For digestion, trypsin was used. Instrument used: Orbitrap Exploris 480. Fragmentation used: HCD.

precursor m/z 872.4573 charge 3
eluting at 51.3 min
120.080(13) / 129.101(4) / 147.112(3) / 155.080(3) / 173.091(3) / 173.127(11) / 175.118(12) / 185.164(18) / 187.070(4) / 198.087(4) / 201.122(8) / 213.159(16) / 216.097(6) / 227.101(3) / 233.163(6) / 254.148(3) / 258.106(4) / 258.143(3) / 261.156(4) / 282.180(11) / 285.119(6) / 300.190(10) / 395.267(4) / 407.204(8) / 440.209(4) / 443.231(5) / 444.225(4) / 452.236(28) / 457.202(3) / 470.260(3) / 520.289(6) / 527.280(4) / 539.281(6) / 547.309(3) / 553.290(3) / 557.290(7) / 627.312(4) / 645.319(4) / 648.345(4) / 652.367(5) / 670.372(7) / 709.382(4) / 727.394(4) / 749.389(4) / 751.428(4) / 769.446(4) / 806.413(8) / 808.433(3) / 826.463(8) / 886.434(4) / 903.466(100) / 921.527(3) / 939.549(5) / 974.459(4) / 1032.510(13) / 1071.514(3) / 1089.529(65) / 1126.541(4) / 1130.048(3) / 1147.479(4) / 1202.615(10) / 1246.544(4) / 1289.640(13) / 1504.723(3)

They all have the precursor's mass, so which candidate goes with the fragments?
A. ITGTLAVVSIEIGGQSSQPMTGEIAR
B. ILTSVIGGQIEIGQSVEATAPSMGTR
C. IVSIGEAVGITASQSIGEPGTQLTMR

C, IVSIGEAVGITASQSIGEPGTQLTMR. Matched b and y fragment ions: 2 for A, 2 for B and 20 for C.

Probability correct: 99%
Fragment assignments:
* 155.080 = int PG
* 173.091 = int TA
* 173.127 = int SI-CO
* 175.118 = y1
* 185.164 = a2
* 187.070 = int GE
* 198.087 = int SQ-H2O
* 201.122 = int SI
* 213.159 = b2
* 216.097 = int SQ
* 227.101 = int EP
* 258.106 = int GEA
* 258.143 = int SIG
* 282.180 = b3-H2O
* 300.190 = b3
* 395.267 = b4-H2O
* 407.204 = y3
* 443.231 = y8-H2O 2+
* 452.236 = y8 2+
* 520.289 = y4
* 645.319 = y12 2+
* 648.345 = y5
* 652.367 = b7-H2O
* 670.372 = b7
* 749.389 = y6
* 751.428 = b8-H2O
* 769.446 = b8
* 806.413 = y7
* 826.463 = b9
* 886.434 = y8-NH3
* 903.466 = y8
* 921.527 = b10-H2O
* 939.549 = b10
* 1032.510 = y9
* 1071.514 = y10-H2O
* 1089.529 = y10
* 1202.615 = y11
* 1289.640 = y12
* 1504.723 = y14